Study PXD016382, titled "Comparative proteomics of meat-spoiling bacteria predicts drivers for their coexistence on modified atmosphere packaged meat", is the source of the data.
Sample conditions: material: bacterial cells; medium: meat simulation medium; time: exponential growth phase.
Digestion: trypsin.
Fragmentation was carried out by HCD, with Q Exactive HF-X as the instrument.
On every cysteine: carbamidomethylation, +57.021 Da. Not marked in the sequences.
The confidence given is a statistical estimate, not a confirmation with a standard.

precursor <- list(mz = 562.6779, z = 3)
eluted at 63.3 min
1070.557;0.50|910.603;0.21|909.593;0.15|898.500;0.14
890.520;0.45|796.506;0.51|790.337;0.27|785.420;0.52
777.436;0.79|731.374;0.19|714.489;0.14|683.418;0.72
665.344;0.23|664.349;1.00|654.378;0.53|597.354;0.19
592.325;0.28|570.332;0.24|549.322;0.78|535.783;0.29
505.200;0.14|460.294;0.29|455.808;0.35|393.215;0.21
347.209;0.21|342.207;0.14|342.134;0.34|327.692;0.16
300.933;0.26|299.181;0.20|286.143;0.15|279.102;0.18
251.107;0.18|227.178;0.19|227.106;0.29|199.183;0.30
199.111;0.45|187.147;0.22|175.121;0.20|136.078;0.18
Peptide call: SKSPVAIIILDGFGLR (probable, 90%)
Modified residues: none
Chemical formula: C78H132N20O21
Calculated mass: 1684.9876 Da
Precursor mass error: +14.4 ppm
Share of listed intensity explained: 47%
Backbone bonds with an ion: 7 of 15
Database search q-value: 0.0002
Neutral mass: 1685.012 Da
Fragment assignments: 175.121 is y1 | 199.111 is b2-17 | 199.183 is int(II-28) | 227.178 is int(II) | 286.143 is b3-17 | 342.207 is int(ILD) | 549.322 is y5 | 570.332 is b6 | 664.349 is y6 | 683.418 is b7 | 777.436 is y7 | 796.506 is b8 | 890.520 is y8 | 909.593 is b9